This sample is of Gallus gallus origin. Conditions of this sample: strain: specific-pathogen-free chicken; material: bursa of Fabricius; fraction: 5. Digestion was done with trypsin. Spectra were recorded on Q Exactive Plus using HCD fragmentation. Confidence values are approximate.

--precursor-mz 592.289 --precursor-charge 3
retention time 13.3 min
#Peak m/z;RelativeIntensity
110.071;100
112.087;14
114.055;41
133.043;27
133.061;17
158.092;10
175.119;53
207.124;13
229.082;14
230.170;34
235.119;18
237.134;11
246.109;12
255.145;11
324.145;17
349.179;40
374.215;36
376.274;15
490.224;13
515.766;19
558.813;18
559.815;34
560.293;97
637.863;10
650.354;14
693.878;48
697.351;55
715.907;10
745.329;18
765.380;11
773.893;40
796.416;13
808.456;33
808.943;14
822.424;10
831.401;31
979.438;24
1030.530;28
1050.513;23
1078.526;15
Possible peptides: {"(+42.01)-ADC(+57.02)SLRPHVHWAQR": 0.99}
Formula: C76H115N27O21S
Theoretical neutral mass: 1773.8482 Da
Matched intensity: 75%
Cleavages seen: 9 of 13
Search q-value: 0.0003
Organism: Gallus gallus
Order taken from the database: S4-R6, P7-H8, A12-Q13
Annotation: 110.071 is imm H, 560.293 is y4, 697.351 is y5, 175.119 is y1, 693.878 is y11++, 114.055 is b1, 349.179 is y5++, 773.893 is y12++, 374.215 is y3, 831.401 is y13++, 1030.530 is y8, 133.043 is imm C(cam), 979.438 is b8, 515.766 is y8++, 745.329 is b6, 235.119 is int. PH, 324.145 is int. HW, 229.082 is b2, 112.087 is imm R-NH3, 796.416 is y6, 207.124 is int. PH-CO, 490.224 is b8++, 237.134 is int. HV, 765.380 is y12-NH3++, 158.092 is y1-NH3